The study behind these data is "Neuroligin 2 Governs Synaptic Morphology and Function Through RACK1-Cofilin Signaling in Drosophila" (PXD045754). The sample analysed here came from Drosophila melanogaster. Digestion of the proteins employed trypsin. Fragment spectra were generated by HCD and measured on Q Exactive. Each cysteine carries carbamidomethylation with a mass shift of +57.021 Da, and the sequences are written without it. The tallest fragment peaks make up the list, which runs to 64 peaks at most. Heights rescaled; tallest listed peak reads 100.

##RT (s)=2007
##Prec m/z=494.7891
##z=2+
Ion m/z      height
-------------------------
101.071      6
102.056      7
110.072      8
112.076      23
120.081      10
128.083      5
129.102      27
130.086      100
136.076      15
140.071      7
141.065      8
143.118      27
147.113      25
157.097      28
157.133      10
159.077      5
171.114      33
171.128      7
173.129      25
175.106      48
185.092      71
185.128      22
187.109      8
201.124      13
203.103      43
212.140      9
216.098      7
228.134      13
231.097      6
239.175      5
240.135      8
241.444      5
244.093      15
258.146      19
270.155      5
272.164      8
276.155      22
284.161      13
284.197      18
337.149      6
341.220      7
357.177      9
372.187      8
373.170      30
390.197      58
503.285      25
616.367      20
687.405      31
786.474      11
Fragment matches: y(1) = 147.113, y(2) = 276.155, y(3) = 390.197, y(4) = 503.285, y(5) = 616.367, y(6) = 687.405, y(7) = 786.474, b(2) = 203.103, y(1)-H2O = 129.102, y(1)-NH3 = 130.086, y(2)-H2O = 258.146, y(3)-H2O = 372.187, y(3)-NH3 = 373.170, b(2)-H2O = 185.092, b(3)-H2O = 284.161, a(2) = 175.106, internal VA-CO = 143.118, internal AL-CO = 157.133, internal VA = 171.114, internal TV-CO = 173.129, internal AL = 185.128, internal TV = 201.124, internal NE-CO = 216.098, internal IN = 228.134, internal NE = 244.093, internal TVA = 272.164, internal VAL = 284.197, internal LIN = 341.220, internal INE = 357.177, E immonium = 102.056
Leading candidate: TTVALINEK
Certainty: firm
Modifications: none | Molecular formula: C43H77N11O15 | Calculated monoisotopic mass: 987.5601 Da | Cleavages seen: 7 of 8 | Protein match: Protein NipSnap (Nipsnap, Q9VXK0) | Position in protein: 81-89 | Measured neutral mass: 987.564 Da